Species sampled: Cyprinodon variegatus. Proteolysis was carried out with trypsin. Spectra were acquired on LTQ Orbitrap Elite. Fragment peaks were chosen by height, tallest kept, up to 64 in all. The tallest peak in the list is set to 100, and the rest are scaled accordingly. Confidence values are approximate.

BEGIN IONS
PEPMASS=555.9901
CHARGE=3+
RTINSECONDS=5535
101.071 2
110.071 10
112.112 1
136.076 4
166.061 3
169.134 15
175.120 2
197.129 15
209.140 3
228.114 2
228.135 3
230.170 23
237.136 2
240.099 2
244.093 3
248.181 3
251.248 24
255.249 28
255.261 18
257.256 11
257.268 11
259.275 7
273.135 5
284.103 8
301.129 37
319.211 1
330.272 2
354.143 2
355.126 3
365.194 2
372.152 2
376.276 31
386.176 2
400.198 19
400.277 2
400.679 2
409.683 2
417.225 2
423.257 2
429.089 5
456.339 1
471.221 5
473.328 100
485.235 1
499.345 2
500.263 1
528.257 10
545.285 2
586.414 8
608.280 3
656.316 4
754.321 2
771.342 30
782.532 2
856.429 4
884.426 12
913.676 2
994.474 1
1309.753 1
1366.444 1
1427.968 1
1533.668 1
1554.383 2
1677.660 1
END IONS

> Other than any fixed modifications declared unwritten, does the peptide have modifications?
Yes. Modification entry: a TMT 6/10/11-plex tag on K12.

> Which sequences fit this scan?
YHVQQDIPVIPK[TMT6plex]
Assignment confidence: 99%

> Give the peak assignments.
m/z 101.071: imm Q
m/z 110.071: imm H
m/z 136.076: imm Y
m/z 169.134: int PV-28
m/z 197.129: int PV
m/z 209.140: int HV-28
m/z 228.135: int VQ
m/z 230.170: tag ion
m/z 237.136: int HV
m/z 244.093: int QD
m/z 273.135: a2
m/z 301.129: b2
m/z 365.194: int HVQ
m/z 372.152: int QQD
m/z 376.276: y1
m/z 386.176: b6^2
m/z 400.198: b3
m/z 471.221: int VQQD
m/z 473.328: y2
m/z 485.235: int QQDI
m/z 500.263: a4
m/z 528.257: b4
m/z 586.414: y3
m/z 656.316: b5
m/z 754.321: b6-17
m/z 771.342: b6
m/z 782.532: y5
m/z 856.429: a7
m/z 884.426: b7

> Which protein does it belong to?
alcohol dehydrogenase (NADP(+)) (A0A3Q2DG47), residues 260 to 271.

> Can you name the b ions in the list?
b2, b3, b4, b5, b6 and b7.

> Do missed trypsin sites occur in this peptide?
Missed sites: 0.